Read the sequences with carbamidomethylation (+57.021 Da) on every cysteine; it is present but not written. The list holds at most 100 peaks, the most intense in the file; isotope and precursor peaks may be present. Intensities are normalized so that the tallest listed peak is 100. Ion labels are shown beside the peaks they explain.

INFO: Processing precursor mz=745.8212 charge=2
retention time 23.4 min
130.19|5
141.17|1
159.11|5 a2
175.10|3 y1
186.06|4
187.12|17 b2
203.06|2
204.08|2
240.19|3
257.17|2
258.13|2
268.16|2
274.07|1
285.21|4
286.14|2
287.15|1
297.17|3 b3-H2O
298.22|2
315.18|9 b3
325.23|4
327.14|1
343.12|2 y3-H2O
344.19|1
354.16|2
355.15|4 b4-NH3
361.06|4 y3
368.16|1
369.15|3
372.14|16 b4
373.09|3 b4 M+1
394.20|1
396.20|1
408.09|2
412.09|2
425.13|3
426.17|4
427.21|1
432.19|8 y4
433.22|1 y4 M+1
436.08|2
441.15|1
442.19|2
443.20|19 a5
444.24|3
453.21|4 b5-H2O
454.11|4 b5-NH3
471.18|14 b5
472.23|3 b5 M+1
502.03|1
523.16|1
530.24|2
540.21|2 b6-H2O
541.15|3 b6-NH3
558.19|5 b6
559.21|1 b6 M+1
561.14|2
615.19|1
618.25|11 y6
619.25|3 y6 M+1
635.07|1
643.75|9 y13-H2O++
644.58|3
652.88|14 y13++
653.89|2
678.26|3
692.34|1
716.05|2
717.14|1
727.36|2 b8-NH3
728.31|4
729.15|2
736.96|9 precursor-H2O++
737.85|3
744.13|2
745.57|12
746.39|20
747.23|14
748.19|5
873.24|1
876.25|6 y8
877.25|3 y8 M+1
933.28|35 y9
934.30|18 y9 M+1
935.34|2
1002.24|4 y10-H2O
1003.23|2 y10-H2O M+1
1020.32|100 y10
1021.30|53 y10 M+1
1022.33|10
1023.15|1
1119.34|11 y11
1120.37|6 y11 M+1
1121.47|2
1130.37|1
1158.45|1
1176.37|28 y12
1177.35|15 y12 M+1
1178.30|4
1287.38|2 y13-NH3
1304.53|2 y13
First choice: GEQGVSGEEGEAGER (confident, 99%)
Molecular formula: C57H91N19O28
Calculated mass: 1489.6281 Da
Matched intensity: 73%
Stretches of unproven order: G1-E2, G10-E11, G13-E14

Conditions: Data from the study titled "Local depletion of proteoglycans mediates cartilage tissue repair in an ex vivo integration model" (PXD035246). The sample was obtained from Sus scrofa domesticus. Sample conditions: material: articular cartilage explant; medium: SILAC DMEM with 10% dialyzed FBS, heavy arginine and lysine. Digestion: trypsin. Acquisition details: instrument Orbitrap Fusion Lumos, fragmentation HCD. Fragment tolerance: 0.5 m/z.